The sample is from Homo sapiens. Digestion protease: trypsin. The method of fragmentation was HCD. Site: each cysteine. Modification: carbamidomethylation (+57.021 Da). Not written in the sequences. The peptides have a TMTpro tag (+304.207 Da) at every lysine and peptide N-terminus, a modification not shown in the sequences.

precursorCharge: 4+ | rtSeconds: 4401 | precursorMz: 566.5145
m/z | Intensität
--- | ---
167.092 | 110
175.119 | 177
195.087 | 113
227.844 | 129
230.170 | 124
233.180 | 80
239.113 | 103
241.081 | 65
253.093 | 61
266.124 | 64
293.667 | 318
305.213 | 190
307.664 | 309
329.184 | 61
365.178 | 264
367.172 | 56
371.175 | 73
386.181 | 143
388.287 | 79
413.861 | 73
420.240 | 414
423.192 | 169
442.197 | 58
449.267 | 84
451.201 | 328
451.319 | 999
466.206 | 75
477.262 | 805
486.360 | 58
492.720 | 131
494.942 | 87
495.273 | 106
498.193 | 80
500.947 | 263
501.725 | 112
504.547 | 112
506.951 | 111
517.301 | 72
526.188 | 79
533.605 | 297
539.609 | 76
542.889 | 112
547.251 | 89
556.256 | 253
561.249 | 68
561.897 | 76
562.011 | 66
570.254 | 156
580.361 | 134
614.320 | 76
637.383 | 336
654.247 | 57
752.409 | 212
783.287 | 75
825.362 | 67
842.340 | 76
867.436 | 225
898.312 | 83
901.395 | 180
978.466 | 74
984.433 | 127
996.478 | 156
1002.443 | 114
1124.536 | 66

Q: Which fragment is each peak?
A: y1 +K 451.319, y2 +E 580.361, y3 +G 637.383, y4 +D 752.409, y5 +D 867.436, y6 +E 996.478, y7 +Q 1124.536, y12++ 825.362, b1 +N(+0.98) 420.240, b2 +G 477.262, b3 +H 614.320, b3++ 307.664, b4++ +D 365.178, b6 +GD 901.395, b6++ 451.201, b7 +T 1002.443, b7++ 501.725, b8++ +H 570.254, b9+++ +Q 423.192, b10+++ +E 466.206, b11+++ +D 504.547, b12+++ +D 542.889, b13++ +G 842.340, b13+++ 561.897, y6-H2O 978.466, b6-H2O++ 442.197, b7-H2O 984.433, b7-H2O++ 492.720, b8-H2O++ 561.249, a2 449.267, prec-H2O++++ 562.011, internal GH-CO 167.092, internal GH 195.087, internal TH 239.113, internal HD 253.093, internal HQ 266.124, internal THQ 367.172, intact tag 305.213

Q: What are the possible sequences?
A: N(+0.98)GHDGDTHQEDDGEK (confidence 99%)